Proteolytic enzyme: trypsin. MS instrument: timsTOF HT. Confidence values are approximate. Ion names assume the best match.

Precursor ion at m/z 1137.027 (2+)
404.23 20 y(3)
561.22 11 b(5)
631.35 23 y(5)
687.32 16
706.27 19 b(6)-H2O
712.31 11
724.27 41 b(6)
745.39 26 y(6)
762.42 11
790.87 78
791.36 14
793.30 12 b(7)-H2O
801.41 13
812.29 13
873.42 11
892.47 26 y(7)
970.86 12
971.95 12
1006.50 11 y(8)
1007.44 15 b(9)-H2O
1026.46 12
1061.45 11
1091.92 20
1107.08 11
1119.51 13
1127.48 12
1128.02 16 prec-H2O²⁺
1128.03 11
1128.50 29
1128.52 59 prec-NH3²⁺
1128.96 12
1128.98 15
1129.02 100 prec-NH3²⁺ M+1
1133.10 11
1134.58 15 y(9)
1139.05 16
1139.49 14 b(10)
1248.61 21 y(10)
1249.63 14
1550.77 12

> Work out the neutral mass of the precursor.
The calculation (m/z − 1.00728) × 2 returns 2272.039 Da.

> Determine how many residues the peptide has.
19 amino acid residues.

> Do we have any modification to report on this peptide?
None.

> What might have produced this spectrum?
ETESNYSTLNQNFNNLTQR
Reliability: very high
Alternative assignments: none

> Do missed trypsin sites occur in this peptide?
No missed cleavages.

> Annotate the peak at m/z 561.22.
At m/z 561.22 the ion is b(5), which denotes the first 5 residues (ETESN), charge 1+.

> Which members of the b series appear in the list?
b5, b6 and b10.

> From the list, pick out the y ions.
y3, y5, y6, y7, y8, y9 and y10.